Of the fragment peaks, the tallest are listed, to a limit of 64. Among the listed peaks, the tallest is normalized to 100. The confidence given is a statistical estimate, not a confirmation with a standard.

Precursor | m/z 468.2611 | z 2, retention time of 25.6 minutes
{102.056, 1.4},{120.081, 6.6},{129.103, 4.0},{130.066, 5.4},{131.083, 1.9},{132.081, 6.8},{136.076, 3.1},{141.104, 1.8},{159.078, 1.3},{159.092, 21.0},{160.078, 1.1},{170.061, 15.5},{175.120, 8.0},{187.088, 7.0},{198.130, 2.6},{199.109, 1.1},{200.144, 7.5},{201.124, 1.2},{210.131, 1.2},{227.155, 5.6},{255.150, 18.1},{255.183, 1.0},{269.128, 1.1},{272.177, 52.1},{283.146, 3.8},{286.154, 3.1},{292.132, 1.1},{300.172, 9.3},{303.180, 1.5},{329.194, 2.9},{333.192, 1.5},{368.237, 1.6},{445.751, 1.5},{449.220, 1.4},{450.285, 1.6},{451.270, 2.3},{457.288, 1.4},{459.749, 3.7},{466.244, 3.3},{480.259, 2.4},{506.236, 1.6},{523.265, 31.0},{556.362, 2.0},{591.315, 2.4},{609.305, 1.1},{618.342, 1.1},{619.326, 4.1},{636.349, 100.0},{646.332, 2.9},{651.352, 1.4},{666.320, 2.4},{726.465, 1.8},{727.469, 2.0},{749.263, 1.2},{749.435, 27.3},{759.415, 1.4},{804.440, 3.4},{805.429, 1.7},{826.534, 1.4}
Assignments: 175.120 -> y_1 | 303.180 -> y_2 | 466.244 -> y_3 | 523.265 -> y_4 | 636.349 -> y_5 | 749.435 -> y_6 | 300.172 -> b_2 | 286.154 -> y_2-NH3 | 449.220 -> y_3-NH3 | 506.236 -> y_4-NH3 | 619.326 -> y_5-NH3 | 272.177 -> a_2 | 459.749 -> precursor-NH3^2 | 292.132 -> internal YQ | 136.076 -> Y immonium | 159.092 -> W immonium
Assignment: WILGYQR (confidence 0.99)
Molecular formula: C45H66N12O10 | Monoisotopic mass: 934.5025 Da | Error: +5.5 ppm | Share of listed intensity explained: 66% | Bonds covered: 6 of 6 | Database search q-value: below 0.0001 | Residues the ladder does not order: none
Probably mixed in: KDLAYFGEFGTR, 3+, precursor 468.57. Ions: 333.192 -> y_3 | 480.259 -> y_4 | 591.315 -> b_5 | 609.305 -> y_5 | 666.320 -> y_6

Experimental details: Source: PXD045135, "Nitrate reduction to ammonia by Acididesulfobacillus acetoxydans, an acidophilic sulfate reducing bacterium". The sample comes from Acididesulfobacillus acetoxydans. The sample: strain: DSM 29876; material: cells; medium: anoxic basal medium with glycerol and yeast extract; time: mid-exponential phase; treatment: nitrate as electron acceptor (20 mM nitrate). Digestion was done with trypsin. Acquired on Orbitrap Exploris 480 with HCD.